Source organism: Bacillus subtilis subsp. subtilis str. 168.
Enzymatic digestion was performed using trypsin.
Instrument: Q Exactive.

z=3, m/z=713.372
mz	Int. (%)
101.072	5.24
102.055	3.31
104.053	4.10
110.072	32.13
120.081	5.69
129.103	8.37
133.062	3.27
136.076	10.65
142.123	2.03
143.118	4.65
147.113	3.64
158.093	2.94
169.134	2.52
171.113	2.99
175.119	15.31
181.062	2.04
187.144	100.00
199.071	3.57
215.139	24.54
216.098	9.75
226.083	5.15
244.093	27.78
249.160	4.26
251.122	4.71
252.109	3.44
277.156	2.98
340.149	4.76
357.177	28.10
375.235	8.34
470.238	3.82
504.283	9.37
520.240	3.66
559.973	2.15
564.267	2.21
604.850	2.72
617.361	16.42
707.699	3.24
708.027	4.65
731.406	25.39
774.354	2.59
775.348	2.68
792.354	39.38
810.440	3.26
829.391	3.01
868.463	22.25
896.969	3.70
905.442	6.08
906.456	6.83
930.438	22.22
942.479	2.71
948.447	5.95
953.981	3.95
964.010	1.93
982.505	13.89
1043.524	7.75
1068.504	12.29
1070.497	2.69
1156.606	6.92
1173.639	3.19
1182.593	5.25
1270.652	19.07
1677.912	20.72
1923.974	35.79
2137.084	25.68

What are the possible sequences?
{"TLMDTRPDILNHNIETVR": "99%"}

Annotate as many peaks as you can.
102.055 → E immonium
104.053 → M immonium
110.072 → H immonium
158.093 → y1-NH3
175.119 → y1
187.144 → a2
215.139 → b2
252.109 → internal NH
357.177 → internal NIE
375.235 → y3
470.238 → internal DTRP
504.283 → y4
604.850 → y10++
617.361 → y5
707.699 → prec-NH3+++
708.027 → prec-NH3+++ iso1
731.406 → y6
868.463 → y7
896.969 → y15++
930.438 → b8
953.981 → y16-NH3++
982.505 → y8
1043.524 → b9
1156.606 → b10
1270.652 → b11
1677.912 → y14
1923.974 → y16

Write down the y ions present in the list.
y1, y3, y4, y5, y6, y7, y8, y10, y14, y15 and y16.